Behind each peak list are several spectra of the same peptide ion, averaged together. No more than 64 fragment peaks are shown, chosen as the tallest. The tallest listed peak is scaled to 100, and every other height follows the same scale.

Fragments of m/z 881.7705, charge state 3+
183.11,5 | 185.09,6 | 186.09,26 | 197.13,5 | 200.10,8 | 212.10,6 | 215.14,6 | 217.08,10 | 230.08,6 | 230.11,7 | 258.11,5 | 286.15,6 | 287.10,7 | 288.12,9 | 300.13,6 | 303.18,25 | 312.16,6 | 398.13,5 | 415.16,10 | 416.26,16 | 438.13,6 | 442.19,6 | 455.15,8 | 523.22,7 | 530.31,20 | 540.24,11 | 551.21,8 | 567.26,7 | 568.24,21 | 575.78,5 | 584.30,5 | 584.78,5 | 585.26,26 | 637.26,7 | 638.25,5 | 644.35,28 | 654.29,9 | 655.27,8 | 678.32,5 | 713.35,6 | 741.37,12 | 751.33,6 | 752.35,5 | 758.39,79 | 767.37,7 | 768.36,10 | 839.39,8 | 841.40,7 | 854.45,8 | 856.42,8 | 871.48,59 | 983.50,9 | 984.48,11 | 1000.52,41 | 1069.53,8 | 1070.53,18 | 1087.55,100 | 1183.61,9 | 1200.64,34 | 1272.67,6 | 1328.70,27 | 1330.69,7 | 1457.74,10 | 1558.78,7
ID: NANDGISLAQTTEGALSEINNNLQR (very strong, 99%)
Formula: C107H179N35O43 | Explained intensity: 85% | Bond coverage: 18 of 24 | Stretches of unproven order: N1-A2, G5-I6, S7-A9, G14-A15, Q24-R25
Assigned peaks:
183.11,5 "?" | 185.09,6 "?" | 186.09,26 "b2" | 197.13,5 "?" | 200.10,8 "int AQ" | 212.10,6 "int QT-H2O" | 215.14,6 "?" | 217.08,10 "int SE" | 230.08,6 "int ND" | 230.11,7 "int QT" | 258.11,5 "int EGA" | 286.15,6 "y2-NH3" | 287.10,7 "int NDG" | 288.12,9 "int TEG" | 300.13,6 "b3" | 303.18,25 "y2" | 312.16,6 "?" | 398.13,5 "b4-NH3" | 415.16,10 "b4" | 416.26,16 "y3" | 438.13,6 "?" | 442.19,6 "?" | 455.15,8 "b5-NH3" | 523.22,7 "?" | 530.31,20 "y4" | 540.24,11 "?" | 551.21,8 "?" | 567.26,7 "b6-H2O" | 568.24,21 "b6-NH3" | 575.78,5 "?" | 584.30,5 "?" | 584.78,5 "?" | 585.26,26 "b6" | 637.26,7 "?" | 638.25,5 "?" | 644.35,28 "y5" | 654.29,9 "b7-H2O" | 655.27,8 "b7-NH3" | 678.32,5 "?" | 713.35,6 "?" | 741.37,12 "y6-NH3" | 751.33,6 "?" | 752.35,5 "?" | 758.39,79 "y6" | 767.37,7 "b8-H2O" | 768.36,10 "b8-NH3" | 839.39,8 "b9-NH3" | 841.40,7 "?" | 854.45,8 "y7-NH3" | 856.42,8 "b9" | 871.48,59 "y7" | 983.50,9 "y8-NH3" | 984.48,11 "b10" | 1000.52,41 "y8" | 1069.53,8 "y9-H2O" | 1070.53,18 "y9-NH3" | 1087.55,100 "y9" | 1183.61,9 "y10-NH3" | 1200.64,34 "y10" | 1272.67,6 "?" | 1328.70,27 "y12" | 1330.69,7 "?" | 1457.74,10 "y13" | 1558.78,7 "y14"

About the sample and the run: Species: Escherichia coli. The spectra were recorded with HCD fragmentation.